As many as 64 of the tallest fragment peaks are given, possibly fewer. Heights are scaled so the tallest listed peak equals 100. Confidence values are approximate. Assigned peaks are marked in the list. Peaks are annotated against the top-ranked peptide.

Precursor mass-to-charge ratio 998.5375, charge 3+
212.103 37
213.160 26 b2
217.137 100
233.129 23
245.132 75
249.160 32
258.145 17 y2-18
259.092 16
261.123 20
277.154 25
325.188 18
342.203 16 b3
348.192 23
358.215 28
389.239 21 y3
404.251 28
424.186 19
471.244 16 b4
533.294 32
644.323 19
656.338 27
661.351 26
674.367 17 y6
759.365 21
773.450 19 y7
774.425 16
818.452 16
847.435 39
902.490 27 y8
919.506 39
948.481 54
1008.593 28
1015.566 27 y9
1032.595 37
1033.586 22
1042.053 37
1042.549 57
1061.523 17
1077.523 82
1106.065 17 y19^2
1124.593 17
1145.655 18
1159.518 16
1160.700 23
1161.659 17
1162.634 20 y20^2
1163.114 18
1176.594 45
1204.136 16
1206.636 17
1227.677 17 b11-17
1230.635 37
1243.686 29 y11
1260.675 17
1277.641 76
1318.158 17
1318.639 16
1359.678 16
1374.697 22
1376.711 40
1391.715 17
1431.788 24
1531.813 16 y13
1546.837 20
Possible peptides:
  LVEEAKLYGIQAFC[Carbamidomethyl]KDLLEVADVLEK	90%
Elemental formula: C136H221N31O42S
Calculated monoisotopic mass: 2992.5831 Da
Precursor mass error: +2.5 ppm
Neutral mass: 2992.591 Da
Order taken from the database: L1-V2, A5-K6, Y8-F13, C14-K15, D16-L17, A21-V23, L24-K26
Probable second peptide in the scan: MLLADQGQSWKEEVVTVETWQEGSLK (3+), giving 245.132 is b2 | 358.215 is b3 | 404.251 is y4 | 533.294 is y5 | 661.351 is y6 | 847.435 is y7 | 948.481 is y8 | 1077.523 is y9 | 1176.594 is y10 | 1277.641 is y11 | 1376.711 is y12

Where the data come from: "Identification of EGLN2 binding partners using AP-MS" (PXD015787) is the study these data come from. This one is from Homo sapiens. The sample: material: cell lysate GST pull-down; extract: GST affinity purification, tryptic peptides. Proteins were cut into peptides with trypsin. Instrument = Q Exactive; fragmentation = HCD.